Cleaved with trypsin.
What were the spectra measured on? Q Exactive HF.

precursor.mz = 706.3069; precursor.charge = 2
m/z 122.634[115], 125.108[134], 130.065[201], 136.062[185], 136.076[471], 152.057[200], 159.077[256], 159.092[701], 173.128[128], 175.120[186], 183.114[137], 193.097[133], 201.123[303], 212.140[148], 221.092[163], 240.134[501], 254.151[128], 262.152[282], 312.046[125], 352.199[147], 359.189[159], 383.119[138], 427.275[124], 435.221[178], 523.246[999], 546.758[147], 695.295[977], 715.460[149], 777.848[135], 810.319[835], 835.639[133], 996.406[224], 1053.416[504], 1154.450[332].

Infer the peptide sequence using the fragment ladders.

Neutral mass 1410.599 Da (precursor m/z 706.3069, 2+).

We read the y series from the C-terminus, starting from water plus a proton (19.018):
y1 175.120: +156.102 = R
y2 262.152: +87.032 = S
y? 523.246: +261.094 = a gap that fits C(+57.02) + T, or F + N, or M(+15.99) + N (order open)
y? 695.295: +172.049 = a gap that fits D + G (order open)
y? 810.319: +115.024 = D
y? 996.406: +186.087 = W
y? 1053.416: +57.010 = G
y? 1154.450: +101.034 = T
From the last y ion to the intact peptide (MH+): 257.16 = a gap that fits E + K, or R + T (order open)

With a proton (1.007) as the starting point, the b ladder from the N-terminus reads:
b2 159.077: +158.070 = a gap that fits A + S, or G + T (order open)
b4 359.189: +200.112 = a gap that fits L/I + S, or T + V (order open)

Joining the ladders at b 159.077 and y 1154.450: 99.09 = V

Partial sequence: {158.070}VTGWD{172.049}{261.094}SR.

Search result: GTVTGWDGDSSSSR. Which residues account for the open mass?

158.070 = GT (calculated 158.069)
172.049 = GD (calculated 172.048)
261.094 = SSS (calculated 261.096)
Total: 1410.601 Da calculated, 1410.599 Da from the precursor.

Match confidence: firm
Peak identities:
159.077  b2
159.092  imm. W
173.128  TV-CO internal
175.120  y1
183.114  TV-H2O internal
201.123  TV internal
240.134  b3-H2O
262.152  y2
359.189  b4
523.246  y5
695.295  y7
810.319  y8
996.406  y9
1053.416  y10
1154.450  y11